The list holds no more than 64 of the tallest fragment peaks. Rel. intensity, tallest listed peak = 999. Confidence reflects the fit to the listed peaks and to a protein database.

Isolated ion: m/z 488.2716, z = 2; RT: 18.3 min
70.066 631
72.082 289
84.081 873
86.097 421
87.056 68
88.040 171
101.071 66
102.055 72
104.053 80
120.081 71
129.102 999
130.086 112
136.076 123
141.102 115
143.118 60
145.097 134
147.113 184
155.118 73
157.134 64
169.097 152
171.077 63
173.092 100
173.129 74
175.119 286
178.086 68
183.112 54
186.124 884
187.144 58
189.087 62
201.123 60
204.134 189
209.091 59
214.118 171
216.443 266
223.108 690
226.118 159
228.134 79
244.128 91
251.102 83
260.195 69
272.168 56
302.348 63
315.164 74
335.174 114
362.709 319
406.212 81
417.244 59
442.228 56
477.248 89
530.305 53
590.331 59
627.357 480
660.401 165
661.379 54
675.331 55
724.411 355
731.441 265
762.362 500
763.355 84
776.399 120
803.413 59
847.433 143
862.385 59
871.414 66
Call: KADALAAMGK
Est. probability: 0.90
Molecular formula: C41H74N12O13S; Calculated monoisotopic mass: 974.5219 Da; Backbone bonds with an ion: 9 of 9; Observed mass: 974.529 Da; Residues the ladder does not order: none
Explained peaks: 147.113 (y(1)), 204.134 (y(2)), 335.174 (y(3)), 406.212 (y(4)), 477.248 (y(5)), 590.331 (y(6)), 776.399 (y(8)), 847.433 (y(9)), 315.164 (b(3)), 129.102 (y(1)-H2O), 130.086 (y(1)-NH3), 186.124 (y(2)-H2O), 183.112 (b(2)-NH3), 84.081 (imm. K-NH3), 86.097 (imm. L/I), 88.040 (imm. D), 104.053 (imm. M)

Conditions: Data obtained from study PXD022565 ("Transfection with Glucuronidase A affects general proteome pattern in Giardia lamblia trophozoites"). Sample source (organism): Giardia duodenalis assemblage B. Sample conditions: strain: WBC6; material: trophozoites; genotype: wild type (untransfected); medium: modified TYI-S-33. Proteolytic enzyme: trypsin. For these measurements the instrument was Q Exactive HF and fragmentation was done by HCD.